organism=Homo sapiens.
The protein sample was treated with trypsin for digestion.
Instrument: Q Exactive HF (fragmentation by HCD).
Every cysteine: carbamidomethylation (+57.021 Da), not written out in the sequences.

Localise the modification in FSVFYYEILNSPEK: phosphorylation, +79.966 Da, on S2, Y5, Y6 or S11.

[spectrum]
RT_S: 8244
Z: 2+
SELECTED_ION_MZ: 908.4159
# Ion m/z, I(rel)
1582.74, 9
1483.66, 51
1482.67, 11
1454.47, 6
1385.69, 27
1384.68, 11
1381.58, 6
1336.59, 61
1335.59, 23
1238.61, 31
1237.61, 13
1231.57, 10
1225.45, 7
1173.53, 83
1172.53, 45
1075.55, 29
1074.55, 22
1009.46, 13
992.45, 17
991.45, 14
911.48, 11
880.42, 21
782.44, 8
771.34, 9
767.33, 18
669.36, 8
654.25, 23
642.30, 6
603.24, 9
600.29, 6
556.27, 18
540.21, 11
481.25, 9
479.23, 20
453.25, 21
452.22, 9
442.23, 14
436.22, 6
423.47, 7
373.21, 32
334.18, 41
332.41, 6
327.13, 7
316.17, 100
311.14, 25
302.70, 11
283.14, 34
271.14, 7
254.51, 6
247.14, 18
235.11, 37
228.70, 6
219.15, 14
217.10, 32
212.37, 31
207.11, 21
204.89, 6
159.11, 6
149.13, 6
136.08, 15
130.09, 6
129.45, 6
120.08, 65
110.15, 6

The site is S11, and the peptide is written FSVFYYEILNS(ph)PEK. Placement on S11 fits y(5) at 654.25, y(6) at 767.33 and y(7) at 880.42; placement on Y6 does not. S11 fits y(5) at 654.25, y(7) at 880.42 and y(9) at 1172.53; the alternative, Y5, fails to. The signal assigned to b(2) at 235.11, b(3) at 334.18 and y(9) at 1172.53 is compatible with S11 and not with S2.

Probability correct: 0.99
Identified fragments: 120.08: F immonium, 130.09: y(1)-NH3, 136.08: Y immonium, 207.11: a(2), 217.10: b(2)-H2O, 219.15: internal VF-CO, 235.11: b(2), 247.14: internal VF, 283.14: internal FY-CO, 311.14: internal FY, 316.17: b(3)-H2O, 327.13: internal YY, 334.18: b(3), 373.21: y(3), 442.23: y(4)-H3PO4, 453.25: a(4), 481.25: b(4), 540.21: y(4), 556.27: y(5)-H3PO4, 603.24: internal FYYE, 654.25: y(5), 669.36: y(6)-H3PO4, 767.33: y(6), 782.44: y(7)-H3PO4, 880.42: y(7), 911.48: y(8)-H3PO4, 991.45: y(8)-H2O, 992.45: y(8)-H2O iso1, 1009.46: y(8), 1074.55: y(9)-H3PO4, 1075.55: y(9)-H3PO4 iso1, 1172.53: y(9), 1237.61: y(10)-H3PO4, 1335.59: y(10), 1384.68: y(11)-H3PO4, 1482.67: y(11)